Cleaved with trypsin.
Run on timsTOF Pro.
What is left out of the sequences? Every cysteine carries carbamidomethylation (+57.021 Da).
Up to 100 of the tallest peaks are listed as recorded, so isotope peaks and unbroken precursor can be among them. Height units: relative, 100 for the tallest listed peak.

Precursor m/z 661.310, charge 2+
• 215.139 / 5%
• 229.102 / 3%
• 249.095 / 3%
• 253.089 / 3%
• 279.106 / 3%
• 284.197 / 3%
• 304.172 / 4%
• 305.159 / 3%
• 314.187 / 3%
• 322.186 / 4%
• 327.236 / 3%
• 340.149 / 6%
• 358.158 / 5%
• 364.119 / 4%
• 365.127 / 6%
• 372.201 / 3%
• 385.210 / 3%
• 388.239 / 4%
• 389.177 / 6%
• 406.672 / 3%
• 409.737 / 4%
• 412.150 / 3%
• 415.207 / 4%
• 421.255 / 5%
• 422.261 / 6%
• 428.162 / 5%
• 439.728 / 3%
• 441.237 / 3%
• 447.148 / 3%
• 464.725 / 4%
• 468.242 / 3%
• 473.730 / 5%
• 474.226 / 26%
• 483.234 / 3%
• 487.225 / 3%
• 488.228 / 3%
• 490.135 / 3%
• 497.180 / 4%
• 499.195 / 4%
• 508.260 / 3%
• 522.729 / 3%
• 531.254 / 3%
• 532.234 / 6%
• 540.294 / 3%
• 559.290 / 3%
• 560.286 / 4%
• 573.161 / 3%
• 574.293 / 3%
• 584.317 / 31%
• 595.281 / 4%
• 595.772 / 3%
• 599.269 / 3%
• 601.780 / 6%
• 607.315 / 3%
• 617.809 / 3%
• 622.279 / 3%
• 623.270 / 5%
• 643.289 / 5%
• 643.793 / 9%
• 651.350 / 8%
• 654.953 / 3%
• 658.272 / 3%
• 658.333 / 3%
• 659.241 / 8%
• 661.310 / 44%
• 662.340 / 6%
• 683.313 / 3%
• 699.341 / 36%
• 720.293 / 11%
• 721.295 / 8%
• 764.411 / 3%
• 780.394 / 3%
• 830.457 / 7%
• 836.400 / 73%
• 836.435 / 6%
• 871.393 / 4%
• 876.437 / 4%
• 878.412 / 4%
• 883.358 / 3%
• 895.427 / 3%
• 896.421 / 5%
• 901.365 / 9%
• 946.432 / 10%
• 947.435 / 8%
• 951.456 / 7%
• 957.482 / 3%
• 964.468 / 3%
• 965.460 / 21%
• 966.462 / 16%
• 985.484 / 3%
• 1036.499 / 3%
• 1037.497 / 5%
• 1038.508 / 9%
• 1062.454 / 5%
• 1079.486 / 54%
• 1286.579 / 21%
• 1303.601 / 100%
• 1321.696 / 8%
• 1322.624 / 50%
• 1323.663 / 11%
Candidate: EIDQHDYVFR
Conf.: 99%
Elemental formula: C59H84N16O19
Share of listed intensity explained: 37%
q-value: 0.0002
Residues whose order the peaks leave open: E1-I2, F9-R10
Fragment assignments: 215.139: a2, 305.159: y2-NH3, 322.186: y2, 340.149: b3-H2O, 358.158: b3, 421.255: y3, 473.730: y7-H2O²⁺, 584.317: y4, 595.281: a5, 623.270: b5, 661.310: precursor²⁺, 699.341: y5, 720.293: b6-H2O, 721.295: b6-H2O iso1, 836.400: y6, 883.358: b7-H2O, 901.365: b7, 964.468: y7, 1062.454: y8-NH3, 1079.486: y8